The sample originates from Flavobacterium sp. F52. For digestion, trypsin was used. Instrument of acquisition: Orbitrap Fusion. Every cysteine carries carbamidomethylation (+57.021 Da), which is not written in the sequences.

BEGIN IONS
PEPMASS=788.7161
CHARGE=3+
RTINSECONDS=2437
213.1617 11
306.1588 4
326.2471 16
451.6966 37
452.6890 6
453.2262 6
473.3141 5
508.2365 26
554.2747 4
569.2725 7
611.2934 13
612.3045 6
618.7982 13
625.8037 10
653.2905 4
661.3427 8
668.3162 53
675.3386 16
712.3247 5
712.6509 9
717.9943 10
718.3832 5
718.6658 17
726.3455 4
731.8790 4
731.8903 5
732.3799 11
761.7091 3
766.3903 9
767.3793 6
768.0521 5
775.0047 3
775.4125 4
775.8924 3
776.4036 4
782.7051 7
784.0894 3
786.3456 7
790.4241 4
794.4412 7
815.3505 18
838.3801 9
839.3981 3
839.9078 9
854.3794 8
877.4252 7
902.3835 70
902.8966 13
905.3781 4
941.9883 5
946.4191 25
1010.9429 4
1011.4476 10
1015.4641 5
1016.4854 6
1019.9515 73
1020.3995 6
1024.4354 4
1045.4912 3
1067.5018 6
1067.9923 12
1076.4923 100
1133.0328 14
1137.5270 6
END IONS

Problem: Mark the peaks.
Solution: {"y2": 306.16, "y3": 453.23, "y4": 554.27, "y5": 611.29, "y6": 668.32, "y7": 815.35, "y8": 902.38, "y8(2+)": 451.70, "y9": 1015.46, "y9(2+)": 508.24, "y15(2+)": 854.38, "y16(2+)": 902.90, "y17(2+)": 946.42, "y18(2+)": 1019.95, "y19(2+)": 1076.49, "y19(3+)": 717.99, "y20(2+)": 1133.03, "b2": 213.16, "b3": 326.25, "b4": 473.31, "b11(2+)": 618.80, "b12(2+)": 675.34, "b13(2+)": 731.88, "b16(2+)": 877.43, "y8-64": 838.38, "y18-18(2+)": 1010.94, "y18-17(2+)": 1011.45, "y19-18(2+)": 1067.50, "y19-17(2+)": 1067.99, "b14-18(2+)": 766.39, "b15-18(2+)": 839.91, "parent-64(3+)": 767.38, "parent-18(3+)": 782.71}

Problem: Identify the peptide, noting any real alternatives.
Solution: VLIFSPHPDDDIISM(+15.99)GGTFMR
How sure: 99%